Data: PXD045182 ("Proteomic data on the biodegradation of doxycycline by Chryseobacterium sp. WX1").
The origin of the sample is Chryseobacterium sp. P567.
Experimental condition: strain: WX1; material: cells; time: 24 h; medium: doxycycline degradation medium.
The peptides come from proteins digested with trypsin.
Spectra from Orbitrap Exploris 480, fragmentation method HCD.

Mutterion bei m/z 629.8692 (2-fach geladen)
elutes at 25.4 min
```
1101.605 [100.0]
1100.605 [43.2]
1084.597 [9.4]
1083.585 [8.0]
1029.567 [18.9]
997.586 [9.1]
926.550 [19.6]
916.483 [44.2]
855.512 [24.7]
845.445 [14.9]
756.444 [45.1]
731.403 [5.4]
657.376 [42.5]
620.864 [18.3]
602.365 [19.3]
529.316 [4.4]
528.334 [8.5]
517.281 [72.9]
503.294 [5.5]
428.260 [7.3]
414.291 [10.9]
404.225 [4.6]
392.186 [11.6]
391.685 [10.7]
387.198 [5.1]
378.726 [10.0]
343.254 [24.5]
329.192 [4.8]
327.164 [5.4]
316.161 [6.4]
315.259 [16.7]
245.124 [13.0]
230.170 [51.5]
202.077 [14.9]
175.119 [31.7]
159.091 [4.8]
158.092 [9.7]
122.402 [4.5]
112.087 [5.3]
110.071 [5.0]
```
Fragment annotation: 175.119 (y1), 404.225 (y4), 503.294 (y5), 602.365 (y6), 731.403 (y7), 845.445 (y8), 916.483 (y9), 343.254 (b1), 414.291 (b2), 528.334 (b3), 657.376 (b4), 756.444 (b5), 855.512 (b6), 926.550 (b7), 997.586 (b8), 158.092 (y1-NH3), 245.124 (y2-NH3), 316.161 (y3-NH3), 387.198 (y4-NH3), 315.259 (a1), 620.864 (p-H2O++), 112.087 (Imm-R-NH3), 230.170 (intact tag)
Candidate sequences:
#1 (+229.16)-LANEVVAASR (0.99)
PTMs: a TMT 6/10/11-plex tag on the N-terminus
Precursor mass error: -0.4 ppm
Explained intensity: 57%
Backbone bonds with an ion: 9 of 9
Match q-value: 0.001
Stretches of unproven order: none